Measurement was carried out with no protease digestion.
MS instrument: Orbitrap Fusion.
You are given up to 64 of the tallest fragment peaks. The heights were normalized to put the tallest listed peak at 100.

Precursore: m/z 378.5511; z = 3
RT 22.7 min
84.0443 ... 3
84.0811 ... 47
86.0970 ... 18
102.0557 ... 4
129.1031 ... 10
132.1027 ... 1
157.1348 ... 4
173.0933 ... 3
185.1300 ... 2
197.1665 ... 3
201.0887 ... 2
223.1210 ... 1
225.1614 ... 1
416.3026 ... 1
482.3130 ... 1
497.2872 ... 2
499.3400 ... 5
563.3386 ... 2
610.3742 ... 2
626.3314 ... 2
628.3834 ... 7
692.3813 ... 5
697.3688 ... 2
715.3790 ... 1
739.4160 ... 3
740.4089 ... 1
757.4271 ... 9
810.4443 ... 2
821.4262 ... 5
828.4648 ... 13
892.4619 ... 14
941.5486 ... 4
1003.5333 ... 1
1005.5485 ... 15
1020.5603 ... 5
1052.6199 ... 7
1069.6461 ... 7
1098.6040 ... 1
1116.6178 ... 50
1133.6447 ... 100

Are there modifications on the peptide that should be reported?
Yes, oxidation on M6.

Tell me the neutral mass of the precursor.
Using (m/z − 1.00728) × 3, the mass is 1132.631 Da.

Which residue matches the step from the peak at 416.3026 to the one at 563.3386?
The residue mass of methionine (M) with oxidation is 147.0354, which matches the gap of 147.0360.

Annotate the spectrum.
132.1027 y1 +L; 416.3026 y3 +RK; 563.3386 y4 +M(+15.99); 692.3813 y5 +E; 821.4262 y6 +E; 892.4619 y7 +A; 1005.5485 y8 +L; 499.3400 y4-CH4SO; 628.3834 y5-CH4SO; 757.4271 y6-CH4SO; 828.4648 y7-CH4SO; 941.5486 y8-CH4SO; 225.1614 b2-NH3; 1133.6447 p; 84.0443 E-H2O immonium; 84.0811 K-NH3 immonium; 86.0970 L/I immonium; 102.0557 E immonium

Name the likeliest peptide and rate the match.
KLAEEM(+15.99)RKL, 0.99

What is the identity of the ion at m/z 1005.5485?
m/z 1005.5485 is assigned as y8, that is, the last 8 residues (LAEEMRKL), charge 1+.

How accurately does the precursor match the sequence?
+3.6 ppm, based on a calculated m/z of 378.5498.